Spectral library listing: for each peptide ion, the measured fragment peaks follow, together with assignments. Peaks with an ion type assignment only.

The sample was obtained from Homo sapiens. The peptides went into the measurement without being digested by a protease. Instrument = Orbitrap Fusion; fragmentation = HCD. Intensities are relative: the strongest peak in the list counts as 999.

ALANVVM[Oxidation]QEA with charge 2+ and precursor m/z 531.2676
[84.04,131] Imm-E-18
[86.10,999] Imm-L/I
[87.06,80] Imm-N
[90.05,69] y1
[101.07,88] Imm-Q
[102.05,96] Imm-E
[157.13,316] a2
[185.13,218] b2
[201.09,103] y2-18
[285.16,73] internal ANV
[347.16,81] y3
[405.14,86] internal M[Oxidation]QE
[452.25,87] b5-17
[469.28,174] b5
[494.19,154] y4
[522.27,178] prec-18^2
[522.76,72] prec-17^2
[551.32,66] b6-17
[568.35,157] b6
[593.26,157] y5
[715.38,73] b7
How sure: 99%